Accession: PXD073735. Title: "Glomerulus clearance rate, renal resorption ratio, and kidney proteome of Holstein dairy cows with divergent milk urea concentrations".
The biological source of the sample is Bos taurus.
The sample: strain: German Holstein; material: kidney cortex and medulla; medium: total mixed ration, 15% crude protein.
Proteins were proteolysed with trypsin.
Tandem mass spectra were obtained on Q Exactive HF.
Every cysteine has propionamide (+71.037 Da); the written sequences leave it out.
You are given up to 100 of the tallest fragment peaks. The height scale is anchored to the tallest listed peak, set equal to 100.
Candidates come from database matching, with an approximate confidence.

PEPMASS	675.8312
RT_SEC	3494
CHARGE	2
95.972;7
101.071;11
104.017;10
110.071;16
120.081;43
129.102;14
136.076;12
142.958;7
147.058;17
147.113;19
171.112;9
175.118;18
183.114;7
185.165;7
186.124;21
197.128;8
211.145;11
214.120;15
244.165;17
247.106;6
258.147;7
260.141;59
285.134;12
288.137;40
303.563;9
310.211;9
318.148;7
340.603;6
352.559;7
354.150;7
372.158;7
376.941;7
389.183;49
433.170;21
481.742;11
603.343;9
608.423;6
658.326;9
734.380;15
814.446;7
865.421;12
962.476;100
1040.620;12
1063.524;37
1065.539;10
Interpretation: CLTPMMSEVIR - confident, 99%
Formula: C56H99N15O17S3 | Intensity explained: 49% | Observed mass: 1349.648 Da | Order not shown by the fragments: C1-L2, S7-I10
Fragment annotation: 175.118 is y1, 603.343 is y5, 734.380 is y6, 865.421 is y7, 962.476 is y8, 481.742 is y8^2, 1063.524 is y9, 288.137 is b2, 389.183 is b3, 147.058 is a1, 260.141 is a2